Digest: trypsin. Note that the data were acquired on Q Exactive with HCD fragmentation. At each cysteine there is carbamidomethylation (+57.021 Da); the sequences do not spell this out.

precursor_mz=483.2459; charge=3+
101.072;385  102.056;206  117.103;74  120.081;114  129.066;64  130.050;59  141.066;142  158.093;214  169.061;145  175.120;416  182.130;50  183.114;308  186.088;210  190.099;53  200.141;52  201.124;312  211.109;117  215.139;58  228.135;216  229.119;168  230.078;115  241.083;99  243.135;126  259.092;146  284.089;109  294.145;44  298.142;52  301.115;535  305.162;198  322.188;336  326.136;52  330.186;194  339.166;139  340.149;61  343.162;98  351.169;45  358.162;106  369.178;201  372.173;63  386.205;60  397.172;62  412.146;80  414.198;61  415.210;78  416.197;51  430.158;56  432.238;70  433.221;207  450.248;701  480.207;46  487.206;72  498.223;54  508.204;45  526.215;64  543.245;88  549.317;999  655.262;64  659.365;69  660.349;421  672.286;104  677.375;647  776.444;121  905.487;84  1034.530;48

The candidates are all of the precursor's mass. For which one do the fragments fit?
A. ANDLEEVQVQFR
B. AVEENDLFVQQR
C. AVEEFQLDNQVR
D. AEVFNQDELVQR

A. Ion types: b and y; matched: 13 for A, 4 for B, 1 for C and 1 for D.

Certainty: firm, 99%
Peak labels: y1 at 175.12, y2 at 322.19, y3 at 450.25, y4 at 549.32, y5 at 677.38, y6 at 776.44, y7 at 905.49, y8 at 1034.53, b2 at 186.09, b3 at 301.12, b4 at 414.20, b5 at 543.25, b6 at 672.29, y2-NH3 at 305.16, y3-H2O at 432.24, y3-NH3 at 433.22, y5-NH3 at 660.35, b2-NH3 at 169.06, b3-NH3 at 284.09, b4-NH3 at 397.17, b5-NH3 at 526.22, b6-NH3 at 655.26, a2 at 158.09, a4 at 386.21, VQ-CO internal at 200.14, DL-CO internal at 201.12, LE-CO internal at 215.14, VQ internal at 228.14, DL internal at 229.12, ND internal at 230.08, EE-H2O internal at 241.08, LE internal at 243.14, EE internal at 259.09, DLE-H2O internal at 340.15, NDL internal at 343.16, DLE internal at 358.16, DLEE internal at 487.21, imm. Q at 101.07, imm. E at 102.06, imm. F at 120.08